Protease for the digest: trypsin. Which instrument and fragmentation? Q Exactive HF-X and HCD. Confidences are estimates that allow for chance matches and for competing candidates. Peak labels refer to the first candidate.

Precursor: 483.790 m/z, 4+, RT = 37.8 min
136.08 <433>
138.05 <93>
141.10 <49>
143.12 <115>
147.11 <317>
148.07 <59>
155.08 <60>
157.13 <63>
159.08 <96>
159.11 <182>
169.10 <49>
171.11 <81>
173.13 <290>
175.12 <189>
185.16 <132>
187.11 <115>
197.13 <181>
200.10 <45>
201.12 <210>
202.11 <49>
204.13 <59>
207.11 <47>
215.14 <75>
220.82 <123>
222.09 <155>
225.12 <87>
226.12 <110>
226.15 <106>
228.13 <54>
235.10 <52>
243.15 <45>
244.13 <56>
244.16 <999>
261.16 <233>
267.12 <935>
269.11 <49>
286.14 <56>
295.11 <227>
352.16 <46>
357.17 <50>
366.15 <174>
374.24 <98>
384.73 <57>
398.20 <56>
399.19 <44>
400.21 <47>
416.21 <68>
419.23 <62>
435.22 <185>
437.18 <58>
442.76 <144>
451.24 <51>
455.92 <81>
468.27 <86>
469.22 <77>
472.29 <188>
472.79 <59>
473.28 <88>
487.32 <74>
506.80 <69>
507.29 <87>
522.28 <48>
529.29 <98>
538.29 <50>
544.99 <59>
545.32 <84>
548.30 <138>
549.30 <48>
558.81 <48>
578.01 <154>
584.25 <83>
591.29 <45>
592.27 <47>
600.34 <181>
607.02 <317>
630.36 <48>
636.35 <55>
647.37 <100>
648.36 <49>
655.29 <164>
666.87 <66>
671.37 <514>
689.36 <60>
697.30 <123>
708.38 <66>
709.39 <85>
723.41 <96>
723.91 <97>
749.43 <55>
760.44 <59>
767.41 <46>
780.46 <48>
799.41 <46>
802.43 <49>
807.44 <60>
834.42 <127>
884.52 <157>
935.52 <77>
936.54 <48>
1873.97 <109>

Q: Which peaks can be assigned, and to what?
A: 147.11 -> y_1 +K; 261.16 -> y_2 +N; 374.24 -> y_3 +I; 487.32 -> y_4 +L; 244.16 -> y_4++; 884.52 -> y_8; 442.76 -> y_8++; 760.44 -> y_13++; 507.29 -> y_13+++; 544.99 -> y_14+++ +I; 578.01 -> y_15+++ +V; 607.02 -> y_16+++ +S; 201.12 -> b_2 +LS; 723.41 -> b_13++; 243.15 -> y_2-H2O; 173.13 -> a_2; 522.28 -> int IHRD; 545.32 -> y_14+++ isotope; 723.91 -> b_13++ isotope

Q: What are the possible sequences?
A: LSVIHRDVKPSNVLINK
Match confidence: very strong, 99%
Apparently also in the isolation window: MYAALGDPK (2+, m/z 483.24): 295.11 -> b_2; 366.15 -> b_3; 416.21 -> y_4; 437.18 -> b_4; 529.29 -> y_5; 600.34 -> y_6; 671.37 -> y_7